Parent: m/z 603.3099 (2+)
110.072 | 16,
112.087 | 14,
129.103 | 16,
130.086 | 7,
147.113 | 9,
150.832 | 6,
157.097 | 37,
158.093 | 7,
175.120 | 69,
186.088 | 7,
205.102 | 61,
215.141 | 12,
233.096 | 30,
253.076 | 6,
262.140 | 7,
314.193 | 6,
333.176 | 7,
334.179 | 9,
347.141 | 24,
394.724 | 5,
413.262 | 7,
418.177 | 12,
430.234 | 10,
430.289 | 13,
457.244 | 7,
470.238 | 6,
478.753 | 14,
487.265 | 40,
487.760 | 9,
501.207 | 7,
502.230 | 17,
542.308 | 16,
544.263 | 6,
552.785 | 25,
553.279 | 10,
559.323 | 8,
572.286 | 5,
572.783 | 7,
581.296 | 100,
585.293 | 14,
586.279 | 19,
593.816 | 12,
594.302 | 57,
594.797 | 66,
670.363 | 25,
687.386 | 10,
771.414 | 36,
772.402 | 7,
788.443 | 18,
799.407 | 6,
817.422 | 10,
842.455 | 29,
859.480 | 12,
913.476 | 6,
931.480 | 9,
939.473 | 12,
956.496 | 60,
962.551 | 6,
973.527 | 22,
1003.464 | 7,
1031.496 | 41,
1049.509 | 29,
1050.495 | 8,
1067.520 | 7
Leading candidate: TMNATQEVRR
Probability: 99%
Other candidates: none close
Mods: none; Error: +5.8 ppm; Bond coverage: 7 of 9; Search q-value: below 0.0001; Precursor neutral mass: 1204.605 Da; Residues the ladder does not order: Q6-E7, V8-R9
Explained peaks:
110.072 | 16 ?,
112.087 | 14 imm. R-NH3,
129.103 | 16 ?,
130.086 | 7 ?,
147.113 | 9 ?,
150.832 | 6 ?,
157.097 | 37 ?,
158.093 | 7 y1-NH3+,
175.120 | 69 y1+,
186.088 | 7 int. NA,
205.102 | 61 a2+,
215.141 | 12 ?,
233.096 | 30 b2+,
253.076 | 6 ?,
262.140 | 7 ?,
314.193 | 6 y2-NH3+,
333.176 | 7 ?,
334.179 | 9 ?,
347.141 | 24 b3+,
394.724 | 5 y6++,
413.262 | 7 y3-NH3+,
418.177 | 12 b4+,
430.234 | 10 ?,
430.289 | 13 y3+,
457.244 | 7 ?,
470.238 | 6 ?,
478.753 | 14 y8-NH3++,
487.265 | 40 y8++,
487.760 | 9 ?,
501.207 | 7 b5-H2O+,
502.230 | 17 ?,
542.308 | 16 y4-NH3+,
544.263 | 6 y9-NH3++,
552.785 | 25 y9++,
553.279 | 10 ?,
559.323 | 8 ?,
572.286 | 5 ?,
572.783 | 7 ?,
581.296 | 100 ?,
585.293 | 14 ?,
586.279 | 19 ?,
593.816 | 12 ?,
594.302 | 57 prec-H2O++,
594.797 | 66 prec-NH3++,
670.363 | 25 y5-NH3+,
687.386 | 10 y5+,
771.414 | 36 y6-NH3+,
772.402 | 7 ?,
788.443 | 18 y6+,
799.407 | 6 ?,
817.422 | 10 ?,
842.455 | 29 y7-NH3+,
859.480 | 12 y7+,
913.476 | 6 ?,
931.480 | 9 ?,
939.473 | 12 ?,
956.496 | 60 y8-NH3+,
962.551 | 6 ?,
973.527 | 22 y8+,
1003.464 | 7 ?,
1031.496 | 41 b9+,
1049.509 | 29 ?,
1050.495 | 8 ?,
1067.520 | 7 ?

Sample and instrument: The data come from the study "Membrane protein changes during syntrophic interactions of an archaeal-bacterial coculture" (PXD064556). The study's record names Nitratidesulfovibrio vulgaris str. Hildenborough and Methanococcus maripaludis S2. Sample conditions: material: whole cells; medium: CCMA medium, anaerobic, 37 °C; time: stationary phase. Proteins were subjected to digestion with trypsin. Acquired on Orbitrap Exploris 480 with HCD.